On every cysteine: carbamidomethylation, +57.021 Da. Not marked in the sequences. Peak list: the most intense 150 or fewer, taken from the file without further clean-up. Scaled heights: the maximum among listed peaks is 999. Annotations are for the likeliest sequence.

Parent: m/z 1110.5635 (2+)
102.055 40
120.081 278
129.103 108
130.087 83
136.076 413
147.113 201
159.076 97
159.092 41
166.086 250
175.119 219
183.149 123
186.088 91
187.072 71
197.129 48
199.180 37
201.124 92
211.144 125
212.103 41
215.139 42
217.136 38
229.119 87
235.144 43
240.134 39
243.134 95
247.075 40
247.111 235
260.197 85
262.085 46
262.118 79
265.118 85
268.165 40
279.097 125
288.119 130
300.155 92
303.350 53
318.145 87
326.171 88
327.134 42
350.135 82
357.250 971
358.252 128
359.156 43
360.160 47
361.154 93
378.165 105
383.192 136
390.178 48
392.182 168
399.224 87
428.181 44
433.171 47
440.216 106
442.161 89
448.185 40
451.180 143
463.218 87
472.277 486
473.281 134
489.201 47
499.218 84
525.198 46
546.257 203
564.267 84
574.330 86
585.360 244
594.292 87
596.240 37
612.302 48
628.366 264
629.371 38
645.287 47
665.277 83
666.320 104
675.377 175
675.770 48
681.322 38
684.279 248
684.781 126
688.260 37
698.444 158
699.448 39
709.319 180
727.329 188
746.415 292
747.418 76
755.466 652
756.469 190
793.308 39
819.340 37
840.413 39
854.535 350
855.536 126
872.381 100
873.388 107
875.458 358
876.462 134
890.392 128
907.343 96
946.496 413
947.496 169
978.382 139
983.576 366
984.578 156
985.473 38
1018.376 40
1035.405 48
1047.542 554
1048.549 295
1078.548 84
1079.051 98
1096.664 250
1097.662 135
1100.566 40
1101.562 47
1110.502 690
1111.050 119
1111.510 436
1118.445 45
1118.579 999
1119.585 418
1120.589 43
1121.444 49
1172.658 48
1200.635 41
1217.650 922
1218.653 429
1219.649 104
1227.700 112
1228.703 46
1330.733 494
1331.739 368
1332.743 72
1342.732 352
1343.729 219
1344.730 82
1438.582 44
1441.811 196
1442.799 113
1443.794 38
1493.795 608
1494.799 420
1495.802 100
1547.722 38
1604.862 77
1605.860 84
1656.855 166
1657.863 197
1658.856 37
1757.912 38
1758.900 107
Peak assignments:
175.119  y1
574.330  y5
675.377  y6
746.415  y7
875.458  y8
946.496  y9
1047.542  y10
1118.579  y11
1217.650  y12
1330.733  y13
1493.795  y14
1656.855  y15
1757.912  y16
279.097  b2
392.182  b3
463.218  b4
564.267  b5
727.329  b6
890.392  b7
1100.566  y11-H2O
546.257  b5-H2O
709.319  b6-H2O
872.381  b7-H2O
985.473  b8-H2O
1101.562  precursor-H2O^2+
201.124  DI-CO internal
229.119  DI internal
265.118  TY internal
300.155  DIA internal
327.134  YY internal
428.181  TYY internal
440.216  YYI internal
499.218  ATYY internal
102.055  imm. E
136.076  imm. Y
747.418  y7 isotope
873.388  b7-H2O isotope
876.462  y8 isotope
947.496  y9 isotope
1048.549  y10 isotope
1119.585  y11 isotope
1120.589  y11 2nd isotope
1218.653  y12 isotope
1219.649  y12 2nd isotope
1331.739  y13 isotope
1332.743  y13 2nd isotope
1494.799  y14 isotope
1495.802  y14 2nd isotope
1657.863  y15 isotope
1658.856  y15 2nd isotope
First choice: YDIATYYIVATAEATTNLAR (confident)
Chemical formula: C100H154N24O33
Calculated monoisotopic mass: 2219.1110 Da
Error: +0.6 ppm
Bond coverage: 15 of 19
Neutral mass: 2219.112 Da

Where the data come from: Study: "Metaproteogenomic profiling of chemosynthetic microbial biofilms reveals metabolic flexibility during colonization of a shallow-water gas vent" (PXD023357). Recorded for this sample: organism: microbial mat metagenome (Epsilon- and Gammaproteobacteria); material: filamentous microbial biofilm; setting: shallow-water marine gas vent, about 3 m depth; extract: total protein, Laemmli buffer and urea, in-gel trypsin digest; method: label-free nanoLC-MS/MS, C18, Q Exactive HF, data-dependent acquisition. The proteins underwent trypsin digestion.